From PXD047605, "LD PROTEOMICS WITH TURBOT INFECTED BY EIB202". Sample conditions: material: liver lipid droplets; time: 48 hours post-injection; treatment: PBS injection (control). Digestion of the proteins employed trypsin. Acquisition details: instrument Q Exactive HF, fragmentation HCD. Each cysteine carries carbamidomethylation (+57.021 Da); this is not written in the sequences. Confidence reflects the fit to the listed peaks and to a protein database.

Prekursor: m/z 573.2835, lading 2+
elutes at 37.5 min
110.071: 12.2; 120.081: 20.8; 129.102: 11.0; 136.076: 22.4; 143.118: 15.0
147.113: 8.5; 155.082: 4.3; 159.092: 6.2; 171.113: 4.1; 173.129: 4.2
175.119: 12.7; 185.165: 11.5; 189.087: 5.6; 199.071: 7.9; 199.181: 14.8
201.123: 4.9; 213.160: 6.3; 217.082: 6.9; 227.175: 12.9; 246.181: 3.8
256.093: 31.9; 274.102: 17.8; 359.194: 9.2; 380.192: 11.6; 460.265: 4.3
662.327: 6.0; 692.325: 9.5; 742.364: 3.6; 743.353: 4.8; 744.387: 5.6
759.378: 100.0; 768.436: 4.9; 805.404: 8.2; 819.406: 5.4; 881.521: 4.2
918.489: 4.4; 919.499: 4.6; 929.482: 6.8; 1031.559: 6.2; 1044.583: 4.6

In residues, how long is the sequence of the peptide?
It has 10 residues.

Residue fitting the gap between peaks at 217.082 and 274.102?
Observed 57.020, residue mass 57.021, matched to glycine (G).

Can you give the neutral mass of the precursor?
Using (m/z − 1.00728) × 2, the mass is 1144.552 Da.

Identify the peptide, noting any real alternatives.
DTGIPSDVWR
Estimated confidence: 99%
Other possibilities: nothing close

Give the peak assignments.
internal GI-CO	143.118
imm. W	159.092
internal GI	171.113
y1	175.119
a2	189.087
b2-H2O	199.071
b2	217.082
b3-H2O	256.093
b3	274.102
y6(2+)	380.192
y3	460.265
y5	662.327
y6	759.378
y8	929.482

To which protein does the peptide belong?
Methionine--tRNA ligase, cytoplasmic (MARS1, A0A8D3AM28), residues 611 to 620; it is shared, with other genes numbering 1.

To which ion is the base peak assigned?
At m/z 759.378: y6, corresponding to the last 6 residues (PSDVWR), charge 1+.

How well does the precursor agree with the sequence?
Taking 573.2829 as the calculated m/z, the error equals +1.0 ppm.